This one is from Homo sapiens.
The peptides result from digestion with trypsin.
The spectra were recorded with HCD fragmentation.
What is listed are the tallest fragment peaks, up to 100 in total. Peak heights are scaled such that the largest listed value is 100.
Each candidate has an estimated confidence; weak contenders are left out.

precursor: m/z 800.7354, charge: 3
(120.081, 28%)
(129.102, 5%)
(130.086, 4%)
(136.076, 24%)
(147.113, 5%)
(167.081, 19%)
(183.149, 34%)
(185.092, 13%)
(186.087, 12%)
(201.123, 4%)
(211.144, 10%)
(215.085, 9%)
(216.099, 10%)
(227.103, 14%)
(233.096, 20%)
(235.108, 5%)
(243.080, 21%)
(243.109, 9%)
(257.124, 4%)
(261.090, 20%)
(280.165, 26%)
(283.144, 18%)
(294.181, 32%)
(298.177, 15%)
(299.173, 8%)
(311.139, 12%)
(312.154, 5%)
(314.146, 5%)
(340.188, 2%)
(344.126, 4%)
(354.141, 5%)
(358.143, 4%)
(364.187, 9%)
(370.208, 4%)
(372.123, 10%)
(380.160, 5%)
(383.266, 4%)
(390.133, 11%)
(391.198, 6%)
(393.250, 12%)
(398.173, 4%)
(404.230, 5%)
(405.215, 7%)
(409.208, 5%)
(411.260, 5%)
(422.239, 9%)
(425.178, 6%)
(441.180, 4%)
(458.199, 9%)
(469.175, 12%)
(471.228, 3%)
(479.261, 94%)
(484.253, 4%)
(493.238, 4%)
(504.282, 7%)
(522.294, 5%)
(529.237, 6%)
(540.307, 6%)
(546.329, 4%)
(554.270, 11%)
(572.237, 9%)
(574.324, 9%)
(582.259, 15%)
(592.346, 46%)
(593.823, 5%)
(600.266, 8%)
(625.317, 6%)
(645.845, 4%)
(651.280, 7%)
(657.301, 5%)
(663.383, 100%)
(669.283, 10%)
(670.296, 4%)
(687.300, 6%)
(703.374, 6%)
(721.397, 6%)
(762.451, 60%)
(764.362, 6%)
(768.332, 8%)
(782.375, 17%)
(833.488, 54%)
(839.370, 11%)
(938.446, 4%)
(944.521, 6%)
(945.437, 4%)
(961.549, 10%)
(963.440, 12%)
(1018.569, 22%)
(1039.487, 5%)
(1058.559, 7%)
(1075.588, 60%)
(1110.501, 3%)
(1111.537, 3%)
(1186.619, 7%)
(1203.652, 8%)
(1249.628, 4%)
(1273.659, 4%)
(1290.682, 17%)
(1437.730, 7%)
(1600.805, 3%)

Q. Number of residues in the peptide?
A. Number of residues: 22.

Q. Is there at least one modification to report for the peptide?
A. No.

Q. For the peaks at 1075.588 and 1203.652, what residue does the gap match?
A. gap=128.064; residue=glutamine (Q); residue mass=128.059

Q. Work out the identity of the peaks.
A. y1 147.113, y2 294.181, y3 422.239, y4 479.261, y5 592.346, y6 663.383, y7 762.451, y8 833.488, y9 961.549, y10 1018.569, y11 1075.588, y12 1203.652, y13 1290.682, y13^2 645.845, y15 1600.805, b2 261.090, b3 390.133, b5 600.266, b6 687.300, b8 963.440, y1-18 129.102, y1-17 130.086, y3-18 404.230, y3-17 405.215, y9-17 944.521, y11-17 1058.559, y12-17 1186.619, y13-17 1273.659, b2-18 243.080, b3-18 372.123, b4-18 469.175, b5-18 582.259, b7-18 782.375, b8-18 945.437, a2 233.096, int PI-28 183.149, int QG 186.087, int IS 201.123, int PI 211.144, int SQ 216.099, int EP 227.103, int FS 235.108, int QGG 243.109, int GQA 257.124, int PIS-18 280.165, int YF-28 283.144, int PIS 298.177, int QAV 299.173, int YF 311.139, int GGQA 314.146, int EPI 340.188, int MEP 358.143, int SIY 364.187, int QAVA 370.208, int YFS-18 380.160, int YFS 398.173, int PISI 411.260, int MEPI 471.228, int PISIY 574.324, Imm-F 120.081, Imm-Y 136.076

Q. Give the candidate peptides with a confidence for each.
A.
- EMEPISIYFSQGGQAVAIGQFK - secure

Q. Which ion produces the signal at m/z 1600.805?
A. The identity of the m/z 1600.805 peak is y15: the last 15 residues (YFSQGGQAVAIGQFK), charge 1+.

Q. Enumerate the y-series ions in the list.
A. y1, y2, y3, y4, y5, y6, y7, y8, y9, y10, y11, y12, y13 and y15.

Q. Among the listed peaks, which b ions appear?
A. b2, b3, b5, b6 and b8.